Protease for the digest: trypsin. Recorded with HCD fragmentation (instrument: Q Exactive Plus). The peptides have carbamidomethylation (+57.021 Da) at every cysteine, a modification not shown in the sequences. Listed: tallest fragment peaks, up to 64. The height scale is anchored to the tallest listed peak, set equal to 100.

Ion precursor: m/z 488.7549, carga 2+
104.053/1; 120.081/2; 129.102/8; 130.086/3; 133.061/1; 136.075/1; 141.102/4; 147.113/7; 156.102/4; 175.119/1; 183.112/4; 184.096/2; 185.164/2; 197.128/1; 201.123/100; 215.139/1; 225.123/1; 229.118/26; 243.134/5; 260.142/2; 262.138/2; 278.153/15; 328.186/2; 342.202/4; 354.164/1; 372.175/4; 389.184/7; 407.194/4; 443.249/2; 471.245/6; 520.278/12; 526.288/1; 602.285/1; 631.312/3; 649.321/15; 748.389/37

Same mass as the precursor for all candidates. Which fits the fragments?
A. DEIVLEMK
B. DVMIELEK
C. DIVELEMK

C, peptide DIVELEMK.

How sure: 99%
Peak labels: {"y1": 147.113, "y2": 278.153, "y3": 407.194, "y4": 520.278, "y5": 649.321, "y6": 748.389, "b2": 229.118, "b3": 328.186, "y1-H2O": 129.102, "y1-NH3": 130.086, "y2-H2O": 260.142, "y3-H2O": 389.184, "y5-H2O": 631.312, "a2": 201.123, "int. EL-CO": 215.139, "int. EL-H2O": 225.123, "int. EL": 243.134, "int. IVE": 342.202, "int. ELE-H2O": 354.164, "int. ELE": 372.175, "int. VELE": 471.245, "immonium M": 104.053}